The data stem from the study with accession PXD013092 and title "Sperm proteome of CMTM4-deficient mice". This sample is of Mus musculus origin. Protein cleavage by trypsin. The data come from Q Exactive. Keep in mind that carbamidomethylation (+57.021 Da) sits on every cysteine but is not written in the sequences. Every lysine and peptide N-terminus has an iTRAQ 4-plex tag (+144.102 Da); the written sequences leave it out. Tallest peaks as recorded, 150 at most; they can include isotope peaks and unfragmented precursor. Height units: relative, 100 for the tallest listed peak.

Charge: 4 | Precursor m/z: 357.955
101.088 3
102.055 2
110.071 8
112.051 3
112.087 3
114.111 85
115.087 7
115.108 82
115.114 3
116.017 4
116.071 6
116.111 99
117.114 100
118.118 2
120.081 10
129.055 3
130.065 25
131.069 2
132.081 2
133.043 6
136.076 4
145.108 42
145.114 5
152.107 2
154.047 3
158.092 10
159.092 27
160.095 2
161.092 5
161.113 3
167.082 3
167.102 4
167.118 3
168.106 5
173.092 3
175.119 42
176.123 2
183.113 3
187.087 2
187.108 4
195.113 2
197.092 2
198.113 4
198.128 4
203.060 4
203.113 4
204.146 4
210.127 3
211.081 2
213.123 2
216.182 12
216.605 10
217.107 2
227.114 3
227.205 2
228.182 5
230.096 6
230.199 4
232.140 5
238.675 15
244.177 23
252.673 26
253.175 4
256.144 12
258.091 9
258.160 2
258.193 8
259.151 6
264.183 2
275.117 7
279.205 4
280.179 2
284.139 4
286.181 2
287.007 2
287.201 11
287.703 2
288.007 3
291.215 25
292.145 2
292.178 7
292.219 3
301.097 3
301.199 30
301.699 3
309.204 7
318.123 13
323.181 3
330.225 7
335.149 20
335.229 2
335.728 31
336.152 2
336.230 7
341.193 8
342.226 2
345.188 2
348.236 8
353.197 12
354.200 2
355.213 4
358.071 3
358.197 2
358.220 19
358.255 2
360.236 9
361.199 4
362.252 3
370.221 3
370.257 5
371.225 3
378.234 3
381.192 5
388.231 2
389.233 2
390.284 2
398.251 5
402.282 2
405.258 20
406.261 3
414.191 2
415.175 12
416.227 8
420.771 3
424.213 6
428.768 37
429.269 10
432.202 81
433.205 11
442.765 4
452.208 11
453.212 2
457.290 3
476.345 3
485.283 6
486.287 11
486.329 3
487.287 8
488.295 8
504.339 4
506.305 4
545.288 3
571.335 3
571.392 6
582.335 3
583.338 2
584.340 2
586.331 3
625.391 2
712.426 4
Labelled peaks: tag reporter at 117.11, tag reporter at 116.11, tag reporter at 114.11, tag reporter at 115.11, y3 at 432.20, y1 at 175.12, tag ion at 145.11, b3²⁺ at 301.20, W immonium at 159.09, b2²⁺ at 252.67, y2 at 335.15, y2-NH3 at 318.12, y3-NH3 at 415.18, y3 M+1 at 433.21, y3²⁺ at 216.61, y1-NH3 at 158.09, C(cam) immonium at 133.04, b1 at 232.14, internal-PPW at 381.19, b5²⁺ at 442.77, b2 at 504.34, b2²⁺ M+1 at 253.18, a1 at 204.15, R-NH3 immonium at 112.09, tag reporter at 115.11, a2 at 476.35, b3²⁺ M+1 at 301.70, y4 at 545.29, b2-H2O at 486.33, y3²⁺ M+1 at 217.11, y1 M+1 at 176.12, tag reporter M+1 at 118.12, y3-H2O at 414.19, y2 M+1 at 336.15, W immonium M+1 at 160.10
Putative peptide: SKPPWIPCR
Certainty: secure, 99%
Mods: only the fixed ones
Molecular formula: C60[13C]6H105N17[15N]2O14S
Calculated mass: 1427.7951 Da
Matched intensity: 53%
Backbone bonds with an ion: 7 of 8
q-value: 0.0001
Source protein: Ciliary microtubule inner protein 2A (Cimip2a, Q9D4K5)
Protein positions: 71-79
Organism: Mus musculus
Measured neutral mass: 1427.791 Da
Residues whose order the peaks leave open: P4-W5